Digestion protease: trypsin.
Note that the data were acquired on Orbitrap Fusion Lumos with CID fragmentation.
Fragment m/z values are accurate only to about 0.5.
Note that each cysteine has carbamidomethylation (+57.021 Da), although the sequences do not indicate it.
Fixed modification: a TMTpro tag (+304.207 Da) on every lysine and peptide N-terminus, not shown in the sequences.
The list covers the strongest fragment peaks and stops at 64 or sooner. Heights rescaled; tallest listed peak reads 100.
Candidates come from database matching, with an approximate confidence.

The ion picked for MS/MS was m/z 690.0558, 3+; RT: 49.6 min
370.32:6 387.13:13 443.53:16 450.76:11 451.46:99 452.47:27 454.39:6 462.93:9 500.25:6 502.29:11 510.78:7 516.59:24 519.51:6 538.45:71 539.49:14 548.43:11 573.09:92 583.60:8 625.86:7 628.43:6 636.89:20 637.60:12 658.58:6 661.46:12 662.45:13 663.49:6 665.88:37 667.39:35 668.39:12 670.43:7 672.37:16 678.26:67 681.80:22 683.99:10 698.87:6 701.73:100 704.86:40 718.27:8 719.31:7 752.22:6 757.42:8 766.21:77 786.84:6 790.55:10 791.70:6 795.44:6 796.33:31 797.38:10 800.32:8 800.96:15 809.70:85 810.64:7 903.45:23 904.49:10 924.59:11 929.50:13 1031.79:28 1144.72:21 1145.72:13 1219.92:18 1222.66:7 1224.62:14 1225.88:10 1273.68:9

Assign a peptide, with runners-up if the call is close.
QQQTLQLQEESK
Est. probability: 99%

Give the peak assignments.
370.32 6 ?
387.13 13 ?
443.53 16 ?
450.76 11 ?
451.46 99 y1
452.47 27 y1 iso1
454.39 6 ?
462.93 9 y5^2+
500.25 6 ?
502.29 11 ?
510.78 7 ?
516.59 24 b6^2+
519.51 6 y6^2+
538.45 71 y2
539.49 14 y2 iso1
548.43 11 ?
573.09 92 b7^2+
583.60 8 y7^2+
625.86 7 ?
628.43 6 ?
636.89 20 b8^2+
637.60 12 ?
658.58 6 ?
661.46 12 a3
662.45 13 ?
663.49 6 ?
665.88 37 ?
667.39 35 y3
668.39 12 y3 iso1
670.43 7 ?
672.37 16 b3-NH3
678.26 67 ?
681.80 22 ?
683.99 10 ?
698.87 6 ?
701.73 100 b9^2+
704.86 40 ?
718.27 8 ?
719.31 7 ?
752.22 6 ?
757.42 8 ?
766.21 77 b10^2+
786.84 6 ?
790.55 10 b4
791.70 6 b4 iso1
795.44 6 ?
796.33 31 y4
797.38 10 y4 iso1
800.32 8 ?
800.96 15 ?
809.70 85 b11^2+
810.64 7 ?
903.45 23 b5
904.49 10 b5 iso1
924.59 11 y5
929.50 13 ?
1031.79 28 b6
1144.72 21 b7
1145.72 13 b7 iso1
1219.92 18 ?
1222.66 7 ?
1224.62 14 ?
1225.88 10 ?
1273.68 9 ?

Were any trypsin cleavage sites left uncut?
Zero missed sites.